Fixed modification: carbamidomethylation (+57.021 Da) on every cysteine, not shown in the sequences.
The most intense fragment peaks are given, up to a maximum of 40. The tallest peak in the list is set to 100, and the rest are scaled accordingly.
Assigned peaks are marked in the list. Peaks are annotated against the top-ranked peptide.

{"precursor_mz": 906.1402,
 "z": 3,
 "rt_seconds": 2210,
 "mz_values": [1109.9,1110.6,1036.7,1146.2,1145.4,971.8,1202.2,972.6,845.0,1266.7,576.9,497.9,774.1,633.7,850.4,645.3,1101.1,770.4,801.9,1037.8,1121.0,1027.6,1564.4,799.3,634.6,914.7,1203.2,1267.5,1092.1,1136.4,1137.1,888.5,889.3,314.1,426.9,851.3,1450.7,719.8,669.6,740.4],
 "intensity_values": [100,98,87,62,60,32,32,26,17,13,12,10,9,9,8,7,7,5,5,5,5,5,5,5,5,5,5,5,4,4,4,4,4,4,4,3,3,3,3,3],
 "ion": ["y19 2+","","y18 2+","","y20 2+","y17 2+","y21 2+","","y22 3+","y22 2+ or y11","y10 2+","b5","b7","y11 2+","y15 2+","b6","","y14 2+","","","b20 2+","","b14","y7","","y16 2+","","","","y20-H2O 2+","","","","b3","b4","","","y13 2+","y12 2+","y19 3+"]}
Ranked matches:
1) LAELAFEDQCTTANPKQPLISELK: very high
Molecular formula: C119H194N30O40S
Mass error: +7.3 ppm
Cleavages seen: 15 of 23
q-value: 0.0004
From protein: Aldehyde-alcohol dehydrogenase (C8U37_1337, A0A2T5I843)
Position in protein: 835-858
Protein's organism: Trichococcus patagoniensis
Observed mass: 2715.399 Da
Order taken from the database: L1-A2, P15-Q17, P18-I20, S21-K24

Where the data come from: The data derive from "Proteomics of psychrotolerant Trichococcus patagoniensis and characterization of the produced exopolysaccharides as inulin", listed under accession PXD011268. The sample derives from Trichococcus patagoniensis. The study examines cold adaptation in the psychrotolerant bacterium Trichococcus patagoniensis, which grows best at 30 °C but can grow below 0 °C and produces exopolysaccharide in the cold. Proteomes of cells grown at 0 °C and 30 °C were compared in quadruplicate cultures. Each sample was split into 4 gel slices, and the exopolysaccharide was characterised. Sample details: strain: DSM 18806T; material: cells; treatment: growth at 30 °C; extract: French press lysate, in-gel tryptic digest; fraction: gel slice a. Protein digestion was performed with trypsin. How were the spectra acquired? On LTQ Orbitrap, using CID. Low-resolution MS/MS; allow 0.5 m/z on fragment masses.